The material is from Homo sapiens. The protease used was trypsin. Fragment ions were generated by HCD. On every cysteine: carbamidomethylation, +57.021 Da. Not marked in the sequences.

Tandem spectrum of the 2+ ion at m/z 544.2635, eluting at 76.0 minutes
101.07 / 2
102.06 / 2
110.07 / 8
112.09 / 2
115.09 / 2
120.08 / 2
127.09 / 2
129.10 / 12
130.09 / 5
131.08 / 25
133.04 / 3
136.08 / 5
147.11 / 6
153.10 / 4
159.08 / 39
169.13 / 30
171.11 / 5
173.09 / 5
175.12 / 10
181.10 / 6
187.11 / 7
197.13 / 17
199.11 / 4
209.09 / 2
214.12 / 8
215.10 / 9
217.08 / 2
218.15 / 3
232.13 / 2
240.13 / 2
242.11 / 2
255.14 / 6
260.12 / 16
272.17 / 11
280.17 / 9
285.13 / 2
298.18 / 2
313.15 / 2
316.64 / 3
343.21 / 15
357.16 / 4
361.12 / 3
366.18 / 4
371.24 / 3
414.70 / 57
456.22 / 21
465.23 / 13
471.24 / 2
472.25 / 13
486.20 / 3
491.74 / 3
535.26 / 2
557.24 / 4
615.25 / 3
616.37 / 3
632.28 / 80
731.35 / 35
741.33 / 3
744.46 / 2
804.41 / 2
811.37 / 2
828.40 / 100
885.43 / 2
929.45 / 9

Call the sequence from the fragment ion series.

Taking the precursor at m/z 544.2635 with its charge of 2+, we get a neutral mass of 1086.512 Da.

y ladder from the C-terminus, baseline water + proton = 19.018:
y1 175.12: +156.10 = R
y2 272.17: +97.05 = P
y3 343.21: +71.04 = A
y4 472.25: +129.04 = E
y5 632.28: +160.03 = C(+57.02)
y6 731.35: +99.07 = V
y7 828.40: +97.05 = P
y8 929.45: +101.05 = T
Delta mass, final y ion to intact peptide (MH+): 158.07 = tentatively A + S, or G + T, order unknown

b ions: N-terminus first, starting mass one proton (1.007):
b2 159.08: +158.07 = tentatively A + S, or G + T, order unknown
b3 260.12: +101.04 = T

The steps fix [gap 158.07]TPVCEAPR, where a mass stands for residues that they leave open.

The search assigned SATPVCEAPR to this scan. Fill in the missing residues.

SA accounts for the 158.07 gap (calc. 158.069).
The whole peptide comes to 1086.513 Da, against 1086.512 measured.

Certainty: firm
Ion assignments:
175.12 → y1
272.17 → y2
343.21 → y3
472.25 → y4
632.28 → y5
316.64 → y5^2
731.35 → y6
366.18 → y6^2
828.40 → y7
414.70 → y7^2
929.45 → y8
465.23 → y8^2
159.08 → b2
260.12 → b3
255.14 → y2-NH3
615.25 → y5-NH3
811.37 → y7-NH3
456.22 → y8-H2O^2
491.74 → y9-H2O^2
242.11 → b3-H2O
131.08 → a2
232.13 → a3
169.13 → PV-CO internal
171.11 → TP-CO internal
173.09 → AT internal
181.10 → TP-H2O internal
197.13 → PV internal
199.11 → TP internal
280.17 → TPV-H2O internal
298.18 → TPV internal
357.16 → PVC internal
361.12 → CEA internal
486.20 → PVCE internal
557.24 → PVCEA internal
102.06 → imm. E
112.09 → imm. R-NH3
133.04 → imm. C(cam)